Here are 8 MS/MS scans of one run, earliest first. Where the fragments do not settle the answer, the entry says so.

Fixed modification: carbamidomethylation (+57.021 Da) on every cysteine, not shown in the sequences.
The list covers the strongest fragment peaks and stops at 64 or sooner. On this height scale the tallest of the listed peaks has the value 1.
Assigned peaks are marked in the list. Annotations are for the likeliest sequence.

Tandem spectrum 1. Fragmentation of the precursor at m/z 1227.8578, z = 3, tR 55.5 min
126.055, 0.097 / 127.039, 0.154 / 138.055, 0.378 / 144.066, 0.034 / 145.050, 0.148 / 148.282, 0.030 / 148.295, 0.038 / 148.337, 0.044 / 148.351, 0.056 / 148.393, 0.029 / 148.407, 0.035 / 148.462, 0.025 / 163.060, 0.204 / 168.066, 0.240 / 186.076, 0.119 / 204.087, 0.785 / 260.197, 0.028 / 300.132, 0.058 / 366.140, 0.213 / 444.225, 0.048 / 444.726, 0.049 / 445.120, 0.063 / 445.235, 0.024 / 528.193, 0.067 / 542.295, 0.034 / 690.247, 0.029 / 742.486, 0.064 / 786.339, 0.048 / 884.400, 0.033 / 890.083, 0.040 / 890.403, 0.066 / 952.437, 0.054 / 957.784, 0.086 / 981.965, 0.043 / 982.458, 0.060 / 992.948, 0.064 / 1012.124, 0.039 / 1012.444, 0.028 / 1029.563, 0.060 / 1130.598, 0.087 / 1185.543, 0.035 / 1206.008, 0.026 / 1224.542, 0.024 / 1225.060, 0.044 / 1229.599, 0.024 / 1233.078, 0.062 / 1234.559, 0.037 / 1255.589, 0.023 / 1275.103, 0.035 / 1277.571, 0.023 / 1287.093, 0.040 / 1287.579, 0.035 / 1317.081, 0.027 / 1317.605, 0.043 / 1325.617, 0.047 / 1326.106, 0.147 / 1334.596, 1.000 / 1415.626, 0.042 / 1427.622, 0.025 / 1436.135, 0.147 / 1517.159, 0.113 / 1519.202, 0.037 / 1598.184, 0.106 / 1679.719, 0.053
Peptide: no reliable match

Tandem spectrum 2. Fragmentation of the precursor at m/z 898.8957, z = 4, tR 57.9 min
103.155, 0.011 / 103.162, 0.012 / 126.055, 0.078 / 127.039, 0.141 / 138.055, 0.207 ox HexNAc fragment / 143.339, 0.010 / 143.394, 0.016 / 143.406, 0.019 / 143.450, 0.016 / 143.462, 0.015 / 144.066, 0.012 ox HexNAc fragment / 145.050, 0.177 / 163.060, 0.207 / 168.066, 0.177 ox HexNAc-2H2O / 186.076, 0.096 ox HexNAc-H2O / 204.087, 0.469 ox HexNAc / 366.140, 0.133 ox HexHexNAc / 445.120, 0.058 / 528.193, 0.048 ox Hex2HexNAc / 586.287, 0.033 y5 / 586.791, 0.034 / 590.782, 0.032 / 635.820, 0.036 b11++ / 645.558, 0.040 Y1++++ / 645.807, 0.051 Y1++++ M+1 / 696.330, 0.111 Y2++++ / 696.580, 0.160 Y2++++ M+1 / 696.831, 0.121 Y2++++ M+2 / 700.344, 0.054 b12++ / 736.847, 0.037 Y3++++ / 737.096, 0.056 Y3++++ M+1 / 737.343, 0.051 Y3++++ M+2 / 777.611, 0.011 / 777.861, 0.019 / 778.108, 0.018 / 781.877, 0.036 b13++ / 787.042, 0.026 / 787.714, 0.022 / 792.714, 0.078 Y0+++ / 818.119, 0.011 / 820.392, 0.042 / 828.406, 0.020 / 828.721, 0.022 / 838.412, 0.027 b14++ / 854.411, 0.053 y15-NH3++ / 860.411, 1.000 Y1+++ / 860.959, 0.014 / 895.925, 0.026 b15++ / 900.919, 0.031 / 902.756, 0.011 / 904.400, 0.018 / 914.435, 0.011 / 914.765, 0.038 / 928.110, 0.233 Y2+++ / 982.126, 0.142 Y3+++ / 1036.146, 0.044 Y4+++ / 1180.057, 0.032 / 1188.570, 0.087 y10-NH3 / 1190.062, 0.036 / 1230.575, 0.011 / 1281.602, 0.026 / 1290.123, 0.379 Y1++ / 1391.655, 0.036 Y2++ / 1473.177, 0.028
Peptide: HNFRPGTDFVVEYIDSN[Glycan:HexNAc2Hex5]HTK
Confidence in the match: 0.90
Mods: an N-glycan of composition HexNAc2Hex5 on N17
Chemical formula: C152H230N32O68
Precursor error: +0.4 ppm
From protein: Neurofascin (Nfasc, P97685)
Position in protein: 1031-1050
Taxon: Rattus norvegicus

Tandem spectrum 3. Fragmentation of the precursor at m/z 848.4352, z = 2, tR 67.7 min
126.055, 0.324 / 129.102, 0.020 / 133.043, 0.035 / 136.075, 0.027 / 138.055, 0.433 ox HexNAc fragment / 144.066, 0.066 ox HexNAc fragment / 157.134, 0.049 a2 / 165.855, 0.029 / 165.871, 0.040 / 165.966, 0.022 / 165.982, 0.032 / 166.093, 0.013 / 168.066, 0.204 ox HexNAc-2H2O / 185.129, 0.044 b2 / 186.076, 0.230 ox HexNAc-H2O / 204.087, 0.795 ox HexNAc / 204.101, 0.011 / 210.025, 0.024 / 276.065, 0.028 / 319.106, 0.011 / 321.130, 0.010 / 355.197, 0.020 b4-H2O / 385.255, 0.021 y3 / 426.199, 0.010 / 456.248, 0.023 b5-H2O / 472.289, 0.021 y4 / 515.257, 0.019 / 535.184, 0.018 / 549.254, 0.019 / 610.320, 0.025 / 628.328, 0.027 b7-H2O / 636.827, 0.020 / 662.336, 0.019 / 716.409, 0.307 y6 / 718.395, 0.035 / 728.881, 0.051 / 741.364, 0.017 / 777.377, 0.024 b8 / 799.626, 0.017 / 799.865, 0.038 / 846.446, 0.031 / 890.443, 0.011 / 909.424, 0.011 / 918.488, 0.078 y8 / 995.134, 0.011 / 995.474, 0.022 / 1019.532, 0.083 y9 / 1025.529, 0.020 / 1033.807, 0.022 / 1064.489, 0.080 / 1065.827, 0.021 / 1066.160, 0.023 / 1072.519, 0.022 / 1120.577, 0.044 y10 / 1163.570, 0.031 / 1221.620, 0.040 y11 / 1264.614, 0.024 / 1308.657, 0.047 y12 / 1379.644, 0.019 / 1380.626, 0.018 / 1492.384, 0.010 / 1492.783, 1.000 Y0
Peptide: ALSTTTAMPFSPLR and O-linked sugar of composition HexNAc1 (+203.079 Da), position not fixed by the fragments
Confidence in the match: 0.90

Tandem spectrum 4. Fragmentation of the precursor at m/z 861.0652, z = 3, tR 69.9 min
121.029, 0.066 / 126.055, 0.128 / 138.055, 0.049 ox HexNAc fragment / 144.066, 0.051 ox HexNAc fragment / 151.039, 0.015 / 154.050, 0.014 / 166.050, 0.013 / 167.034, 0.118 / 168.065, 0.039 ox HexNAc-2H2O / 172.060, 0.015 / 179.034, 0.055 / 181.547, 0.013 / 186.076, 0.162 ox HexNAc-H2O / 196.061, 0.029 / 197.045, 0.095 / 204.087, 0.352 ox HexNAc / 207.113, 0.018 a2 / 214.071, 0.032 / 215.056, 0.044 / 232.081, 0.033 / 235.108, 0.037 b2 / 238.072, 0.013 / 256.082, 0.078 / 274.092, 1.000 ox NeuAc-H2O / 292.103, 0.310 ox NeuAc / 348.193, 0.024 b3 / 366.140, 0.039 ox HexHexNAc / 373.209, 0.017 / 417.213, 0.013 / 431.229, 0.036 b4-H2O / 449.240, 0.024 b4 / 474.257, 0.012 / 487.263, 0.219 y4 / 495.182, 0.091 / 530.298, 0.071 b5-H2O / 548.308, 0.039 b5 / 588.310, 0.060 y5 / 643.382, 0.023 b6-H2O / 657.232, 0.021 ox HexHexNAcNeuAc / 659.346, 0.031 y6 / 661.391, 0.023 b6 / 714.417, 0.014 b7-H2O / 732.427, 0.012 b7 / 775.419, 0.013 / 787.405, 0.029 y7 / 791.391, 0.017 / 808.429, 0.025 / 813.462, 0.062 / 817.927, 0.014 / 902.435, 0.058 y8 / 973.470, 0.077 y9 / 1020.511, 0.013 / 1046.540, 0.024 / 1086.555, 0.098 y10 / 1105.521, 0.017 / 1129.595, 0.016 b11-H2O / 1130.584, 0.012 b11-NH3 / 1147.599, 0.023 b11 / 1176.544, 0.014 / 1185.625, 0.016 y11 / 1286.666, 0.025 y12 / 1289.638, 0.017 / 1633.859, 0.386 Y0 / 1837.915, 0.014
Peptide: AYLTVLADQATPTNR with O-linked sugar of composition HexNAc1Hex1NeuAc2 (+947.323 Da); the site is not settled
Confidence in the match: 0.90

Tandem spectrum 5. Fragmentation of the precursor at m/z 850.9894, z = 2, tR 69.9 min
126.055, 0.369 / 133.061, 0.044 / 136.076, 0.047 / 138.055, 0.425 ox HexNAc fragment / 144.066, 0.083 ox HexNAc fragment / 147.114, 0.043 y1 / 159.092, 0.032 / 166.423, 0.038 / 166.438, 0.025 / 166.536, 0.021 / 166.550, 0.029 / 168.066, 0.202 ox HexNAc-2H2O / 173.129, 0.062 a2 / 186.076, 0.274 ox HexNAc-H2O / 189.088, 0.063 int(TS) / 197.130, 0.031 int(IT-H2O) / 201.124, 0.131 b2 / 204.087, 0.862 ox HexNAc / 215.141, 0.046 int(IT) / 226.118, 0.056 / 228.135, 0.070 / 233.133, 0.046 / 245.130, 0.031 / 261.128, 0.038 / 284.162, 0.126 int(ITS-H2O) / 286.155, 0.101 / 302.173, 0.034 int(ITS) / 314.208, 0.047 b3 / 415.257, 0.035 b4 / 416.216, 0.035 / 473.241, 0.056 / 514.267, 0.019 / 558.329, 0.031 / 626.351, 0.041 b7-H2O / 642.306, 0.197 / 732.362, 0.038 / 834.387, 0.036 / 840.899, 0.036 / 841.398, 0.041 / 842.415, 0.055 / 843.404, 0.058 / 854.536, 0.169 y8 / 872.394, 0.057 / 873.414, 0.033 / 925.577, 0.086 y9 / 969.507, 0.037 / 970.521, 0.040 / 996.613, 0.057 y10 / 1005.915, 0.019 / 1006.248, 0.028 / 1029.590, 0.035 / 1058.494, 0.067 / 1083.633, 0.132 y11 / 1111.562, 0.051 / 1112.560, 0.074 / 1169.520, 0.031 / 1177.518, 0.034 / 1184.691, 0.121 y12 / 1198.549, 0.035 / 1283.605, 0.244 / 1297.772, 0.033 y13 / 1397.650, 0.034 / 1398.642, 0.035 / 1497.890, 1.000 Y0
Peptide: SIITSAAPLISSPLK and O-linked sugar of composition HexNAc1 (+203.079 Da), position not fixed by the fragments
Confidence in the match: 0.90

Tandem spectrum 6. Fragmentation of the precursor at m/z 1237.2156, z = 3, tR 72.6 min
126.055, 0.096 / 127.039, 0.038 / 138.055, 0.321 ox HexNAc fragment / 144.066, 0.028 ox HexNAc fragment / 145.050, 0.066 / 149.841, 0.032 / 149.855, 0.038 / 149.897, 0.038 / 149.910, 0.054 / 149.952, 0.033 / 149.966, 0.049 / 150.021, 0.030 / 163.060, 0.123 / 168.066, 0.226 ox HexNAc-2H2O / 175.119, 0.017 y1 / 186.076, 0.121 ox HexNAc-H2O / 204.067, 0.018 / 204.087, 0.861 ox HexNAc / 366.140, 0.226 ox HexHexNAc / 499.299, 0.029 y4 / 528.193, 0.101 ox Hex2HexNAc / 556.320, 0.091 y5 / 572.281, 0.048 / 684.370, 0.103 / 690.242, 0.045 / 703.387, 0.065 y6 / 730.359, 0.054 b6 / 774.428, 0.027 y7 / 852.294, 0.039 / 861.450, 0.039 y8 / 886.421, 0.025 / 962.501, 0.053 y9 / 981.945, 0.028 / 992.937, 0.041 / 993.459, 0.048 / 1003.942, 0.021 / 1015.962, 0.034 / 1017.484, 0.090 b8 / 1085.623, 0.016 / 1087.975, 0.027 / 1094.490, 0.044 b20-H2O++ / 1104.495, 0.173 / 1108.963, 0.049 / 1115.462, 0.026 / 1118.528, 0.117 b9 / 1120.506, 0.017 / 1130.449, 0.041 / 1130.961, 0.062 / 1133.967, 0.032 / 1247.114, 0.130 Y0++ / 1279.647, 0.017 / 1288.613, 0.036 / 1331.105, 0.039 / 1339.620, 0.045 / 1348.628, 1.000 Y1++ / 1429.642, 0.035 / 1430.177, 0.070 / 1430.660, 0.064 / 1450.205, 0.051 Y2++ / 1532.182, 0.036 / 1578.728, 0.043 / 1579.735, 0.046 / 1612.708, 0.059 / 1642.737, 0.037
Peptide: KNNMEITWTPMN[Glycan:HexNAc2Hex5]ATSAFGPNLR
Confidence in the match: 0.90
Mods: an N-glycan of composition HexNAc2Hex5 on N12
Chemical formula: C154H245N33O68S2
Precursor error: +2.2 ppm
From protein: Neurofascin (Nfasc, P97685)
Position in protein: 741-762
Taxon: Rattus norvegicus

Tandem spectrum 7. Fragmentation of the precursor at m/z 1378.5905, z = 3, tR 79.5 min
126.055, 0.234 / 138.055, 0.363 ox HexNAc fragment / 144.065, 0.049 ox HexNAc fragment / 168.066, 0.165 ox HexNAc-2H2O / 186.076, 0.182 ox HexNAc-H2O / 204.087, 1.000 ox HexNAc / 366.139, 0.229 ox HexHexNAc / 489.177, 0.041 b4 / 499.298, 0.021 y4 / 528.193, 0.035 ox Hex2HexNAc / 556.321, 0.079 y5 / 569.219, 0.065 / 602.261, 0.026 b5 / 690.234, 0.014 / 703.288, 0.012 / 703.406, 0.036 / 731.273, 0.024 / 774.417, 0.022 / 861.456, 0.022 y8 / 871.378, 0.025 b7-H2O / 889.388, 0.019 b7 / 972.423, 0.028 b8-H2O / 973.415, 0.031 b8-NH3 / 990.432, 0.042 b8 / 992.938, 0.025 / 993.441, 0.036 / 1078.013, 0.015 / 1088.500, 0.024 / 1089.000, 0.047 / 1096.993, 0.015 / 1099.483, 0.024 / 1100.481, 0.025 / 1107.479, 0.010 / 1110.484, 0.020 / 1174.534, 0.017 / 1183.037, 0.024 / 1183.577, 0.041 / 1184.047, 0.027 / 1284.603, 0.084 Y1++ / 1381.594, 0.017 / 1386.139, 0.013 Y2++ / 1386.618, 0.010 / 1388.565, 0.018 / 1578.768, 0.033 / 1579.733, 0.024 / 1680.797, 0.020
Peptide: NNMEITWTPMNATSAFGPNLR, glycosylated (about 1769 Da of glycan, composition uncertain)
Confidence in the match: 0.90

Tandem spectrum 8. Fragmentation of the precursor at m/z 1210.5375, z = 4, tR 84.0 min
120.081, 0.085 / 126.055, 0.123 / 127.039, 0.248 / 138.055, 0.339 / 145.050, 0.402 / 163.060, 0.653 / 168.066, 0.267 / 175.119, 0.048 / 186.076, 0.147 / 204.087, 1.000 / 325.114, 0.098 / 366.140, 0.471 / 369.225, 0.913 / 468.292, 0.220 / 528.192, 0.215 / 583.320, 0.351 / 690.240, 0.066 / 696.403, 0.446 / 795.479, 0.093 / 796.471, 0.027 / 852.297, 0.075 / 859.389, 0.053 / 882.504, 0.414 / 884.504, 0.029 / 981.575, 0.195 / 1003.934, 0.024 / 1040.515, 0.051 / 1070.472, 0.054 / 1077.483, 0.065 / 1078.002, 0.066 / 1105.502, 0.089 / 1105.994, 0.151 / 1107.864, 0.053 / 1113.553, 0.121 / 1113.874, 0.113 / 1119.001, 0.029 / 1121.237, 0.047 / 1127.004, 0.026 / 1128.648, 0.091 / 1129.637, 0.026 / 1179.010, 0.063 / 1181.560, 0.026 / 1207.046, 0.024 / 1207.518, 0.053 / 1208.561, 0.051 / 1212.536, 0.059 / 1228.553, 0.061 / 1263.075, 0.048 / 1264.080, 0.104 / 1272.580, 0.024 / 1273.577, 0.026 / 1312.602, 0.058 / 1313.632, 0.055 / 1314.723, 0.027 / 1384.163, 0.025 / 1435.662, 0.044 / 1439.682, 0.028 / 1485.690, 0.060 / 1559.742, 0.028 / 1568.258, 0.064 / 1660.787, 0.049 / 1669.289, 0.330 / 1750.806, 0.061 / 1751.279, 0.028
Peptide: unidentified

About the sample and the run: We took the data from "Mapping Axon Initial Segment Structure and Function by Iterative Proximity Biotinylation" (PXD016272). Biological source: Rattus norvegicus. The proteins were cleaved with trypsin. Tandem mass spectra were obtained by HCD.